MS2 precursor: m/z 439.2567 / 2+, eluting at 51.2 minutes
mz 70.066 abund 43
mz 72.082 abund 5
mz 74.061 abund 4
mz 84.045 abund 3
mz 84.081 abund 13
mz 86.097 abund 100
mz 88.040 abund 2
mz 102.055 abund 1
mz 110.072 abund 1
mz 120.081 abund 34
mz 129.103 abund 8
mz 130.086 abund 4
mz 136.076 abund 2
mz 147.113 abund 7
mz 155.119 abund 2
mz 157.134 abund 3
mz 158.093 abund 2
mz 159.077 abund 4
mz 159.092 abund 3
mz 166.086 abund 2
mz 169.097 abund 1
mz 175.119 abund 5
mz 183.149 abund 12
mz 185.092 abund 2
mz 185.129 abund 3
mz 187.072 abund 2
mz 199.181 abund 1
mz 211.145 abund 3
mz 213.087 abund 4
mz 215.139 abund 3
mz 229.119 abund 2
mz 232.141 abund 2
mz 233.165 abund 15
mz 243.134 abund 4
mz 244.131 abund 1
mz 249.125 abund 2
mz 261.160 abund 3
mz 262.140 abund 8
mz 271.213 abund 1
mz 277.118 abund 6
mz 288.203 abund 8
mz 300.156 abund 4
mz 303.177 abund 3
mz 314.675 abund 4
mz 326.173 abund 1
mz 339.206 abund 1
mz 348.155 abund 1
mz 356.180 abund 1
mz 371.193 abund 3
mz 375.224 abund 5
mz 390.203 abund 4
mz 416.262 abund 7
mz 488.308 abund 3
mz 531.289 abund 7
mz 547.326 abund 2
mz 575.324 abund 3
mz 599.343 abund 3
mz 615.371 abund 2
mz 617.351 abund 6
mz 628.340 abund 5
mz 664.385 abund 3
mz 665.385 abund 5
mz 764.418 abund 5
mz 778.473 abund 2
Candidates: {"LFELLDK": "confident"}
Elemental formula: C42H68N8O12 | Calculated monoisotopic mass: 876.4957 Da | Explained intensity: 58% | Bond coverage: 6 of 6 | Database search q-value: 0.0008 | Order taken from the database: none
Interpreted peaks: 84.05 (imm E-H2O) | 84.08 (imm K-NH3) | 86.10 (imm L/I) | 88.04 (imm D) | 102.06 (imm E) | 120.08 (imm F) | 129.10 (y1-H2O) | 130.09 (y1-NH3) | 147.11 (y1) | 215.14 (EL-CO internal) | 229.12 (LD internal) | 233.17 (a2) | 243.13 (EL internal) | 244.13 (y2-H2O) | 249.13 (FE-CO internal) | 261.16 (b2) | 262.14 (y2) | 277.12 (FE internal) | 375.22 (y3) | 390.20 (b3) | 488.31 (y4) | 599.34 (y5-H2O) | 617.35 (y5) | 764.42 (y6)

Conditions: Digested with trypsin. Peptide fragmentation: HCD.